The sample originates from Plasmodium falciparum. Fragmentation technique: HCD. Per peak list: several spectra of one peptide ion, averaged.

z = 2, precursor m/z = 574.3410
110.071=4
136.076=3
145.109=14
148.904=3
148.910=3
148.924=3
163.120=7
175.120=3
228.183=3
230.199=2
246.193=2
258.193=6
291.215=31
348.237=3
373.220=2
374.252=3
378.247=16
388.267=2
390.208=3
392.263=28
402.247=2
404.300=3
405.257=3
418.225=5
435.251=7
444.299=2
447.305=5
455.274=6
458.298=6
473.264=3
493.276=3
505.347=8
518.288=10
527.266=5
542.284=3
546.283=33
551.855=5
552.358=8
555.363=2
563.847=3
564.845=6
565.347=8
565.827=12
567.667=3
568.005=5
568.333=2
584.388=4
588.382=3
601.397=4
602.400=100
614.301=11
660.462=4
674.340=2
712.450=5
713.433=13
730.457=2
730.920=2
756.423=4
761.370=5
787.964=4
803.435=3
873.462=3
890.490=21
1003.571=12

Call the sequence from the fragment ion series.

The precursor's neutral mass is 1146.667 Da, given m/z 574.3410 and charge 2+.

y series read C-terminus first; origin at water plus a proton (19.018):
y1 291.215: +272.197 = K(+144.10)
y2 392.263: +101.048 = T
y3 505.347: +113.084 = L/I
y4 602.400: +97.053 = P
y5 730.457: +128.057 = Q
y 890.490: +160.033 = perhaps C + G (order unknown)
Last y -> MH+ (whole peptide): 257.18 = L/I with the terminal +144.10

b series | from N-terminus | start H+ (1.007):
b1 258.193: +257.186 = L/I with the terminal +144.10
b 418.225: +160.032 = perhaps C + G (order unknown)
b 546.283: +128.058 = Q
b 756.423: +210.140 = perhaps L/I + P (order unknown)
Last b ion to MH+ minus water: 373.24 = perhaps K(+144.10) + T (order unknown)

Combined: [+144.1021]-L(160.032 Da)QPLTK[+144.1021]. These steps give only the mass of each gap. L is written for L/I.

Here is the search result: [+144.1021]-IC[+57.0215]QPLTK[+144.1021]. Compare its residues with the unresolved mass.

C[+57.0215] weighs 160.031, for the gap of 160.032.
Total: 1146.667 Da calculated, 1146.667 Da from the precursor.

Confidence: 99%
Ions assigned: 291.215 y1; 392.263 y2; 505.347 y3; 602.400 y4; 730.457 y5; 890.490 y6; 258.193 b1; 418.225 b2; 546.283 b3; 756.423 b5; 374.252 y2-18; 584.388 y4-18; 712.450 y5-18; 713.433 y5-17; 873.462 y6-17; 230.199 a1; 518.288 a3; 565.827 precursor-17(2+); 145.109 whole tag